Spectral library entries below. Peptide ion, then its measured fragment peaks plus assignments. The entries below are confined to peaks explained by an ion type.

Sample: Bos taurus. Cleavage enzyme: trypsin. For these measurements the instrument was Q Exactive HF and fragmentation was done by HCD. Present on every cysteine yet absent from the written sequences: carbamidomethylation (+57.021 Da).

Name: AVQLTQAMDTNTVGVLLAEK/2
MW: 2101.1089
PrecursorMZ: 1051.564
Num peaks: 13
143.118 18 a2
171.113 22 b2
242.149 20 int(QL)
299.171 100 b3
347.194 35 y3
412.258 24 b4
460.275 32 y4
495.293 28 b5-H2O
573.359 30 y5
729.447 46 y7
1259.660 39 y12
1390.719 41 y13
1461.739 33 y14
Confidence: 99%